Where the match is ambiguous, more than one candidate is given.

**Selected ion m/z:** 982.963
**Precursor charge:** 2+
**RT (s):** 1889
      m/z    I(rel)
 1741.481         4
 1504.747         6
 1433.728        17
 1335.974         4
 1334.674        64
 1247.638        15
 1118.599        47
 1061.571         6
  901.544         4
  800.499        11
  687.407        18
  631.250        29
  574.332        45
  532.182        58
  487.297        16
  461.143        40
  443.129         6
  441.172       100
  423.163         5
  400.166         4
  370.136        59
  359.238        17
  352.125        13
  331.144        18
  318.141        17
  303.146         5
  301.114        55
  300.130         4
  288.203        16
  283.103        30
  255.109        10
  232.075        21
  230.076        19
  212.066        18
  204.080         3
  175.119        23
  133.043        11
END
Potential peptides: {"[Formyl]-NSAC[Carbamidomethyl]AVSEGC[Carbamidomethyl]TLLSQALR": "high, 85%"}
Modified residues: formylation on the N-terminus, carbamidomethylation on C4 and carbamidomethylation on C10; Elemental formula: C78H133N25O30S2; Intensity explained: 73%; Cleavages seen: 16 of 17; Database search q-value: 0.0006; Protein: Talin rod domain-containing protein 1 (TLNRD1, Q9H1K6); Residues: 328-345; Taxon: Homo sapiens; Measured neutral mass: 1963.911 Da; Residues whose order the peaks leave open: N1-S2
Labelled peaks: 133.043 imm(C(cam)), 175.119 y_1, 204.080 internal AC[Carbamidomethyl]-CO, 212.066 b_2-H2O, 230.076 b_2, 232.075 internal AC[Carbamidomethyl], 283.103 b_3-H2O, 288.203 y_2, 301.114 b_3, 331.144 internal C[Carbamidomethyl]AV, 359.238 y_3, 443.129 b_4-H2O, 461.143 b_4, 487.297 y_4, 532.182 b_5, 574.332 y_5, 631.250 b_6, 687.407 y_6, 800.499 y_7, 901.544 y_8, 1061.571 y_9, 1118.599 y_10, 1247.638 y_11, 1334.674 y_12, 1433.728 y_13

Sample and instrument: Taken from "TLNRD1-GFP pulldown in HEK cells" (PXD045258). The sample was prepared from Homo sapiens. Recorded for this sample: strain: HEK293T; material: cell lysate; genotype: transient expression of GFP-TLNRD1; treatment: GFP-TLNRD1 bait; medium: DMEM with 10% fetal bovine serum; extract: GFP-Trap pulldown. The digestion used trypsin. Tandem mass spectra were obtained on Orbitrap Fusion Lumos by means of HCD fragmentation.